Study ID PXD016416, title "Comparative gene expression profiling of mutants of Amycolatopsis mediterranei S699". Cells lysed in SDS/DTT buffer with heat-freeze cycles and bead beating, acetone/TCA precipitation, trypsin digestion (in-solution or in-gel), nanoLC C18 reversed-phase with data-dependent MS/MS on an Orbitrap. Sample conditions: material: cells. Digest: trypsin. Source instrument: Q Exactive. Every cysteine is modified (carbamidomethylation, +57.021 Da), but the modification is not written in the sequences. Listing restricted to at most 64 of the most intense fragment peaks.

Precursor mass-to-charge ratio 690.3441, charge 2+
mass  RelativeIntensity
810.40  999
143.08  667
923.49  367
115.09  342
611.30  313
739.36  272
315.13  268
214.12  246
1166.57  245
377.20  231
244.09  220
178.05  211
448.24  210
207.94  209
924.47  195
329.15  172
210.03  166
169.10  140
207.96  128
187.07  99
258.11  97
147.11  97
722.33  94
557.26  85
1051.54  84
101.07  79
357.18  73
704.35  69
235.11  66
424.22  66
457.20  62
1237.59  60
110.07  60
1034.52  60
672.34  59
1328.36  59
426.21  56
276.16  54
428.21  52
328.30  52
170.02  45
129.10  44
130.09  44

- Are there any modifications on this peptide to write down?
  No reportable modification.

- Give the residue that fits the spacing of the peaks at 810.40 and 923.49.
  The gap comes to 113.09. The residue that fits is leucine or isoleucine (L/I), residue mass 113.08.

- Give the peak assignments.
  - imm(Q), 101.07
- a2, 115.09
- y1-H2O, 129.10
- y1-NH3, 130.09
- b2, 143.08
- y1, 147.11
- int. AD, 187.07
- b3, 214.12
- int. YA, 235.11
- int. DQ, 244.09
- int. AAD, 258.11
- y2, 276.16
- int. ADQ, 315.13
- b4, 329.15
- int. DQL, 357.18
- y3, 377.20
- y4, 448.24
- b5, 457.20
- y5, 611.30
- y6-NH3, 722.33
- y6, 739.36
- y7, 810.40
- y8, 923.49
- y9-NH3, 1034.52
- y9, 1051.54
- y10, 1166.57
- y11, 1237.59

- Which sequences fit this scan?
  AAADQLAQYATEK - secure, 99%

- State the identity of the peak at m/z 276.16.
  You are looking at y2 at m/z 276.16, which corresponds to the last 2 residues (EK), charge 1+.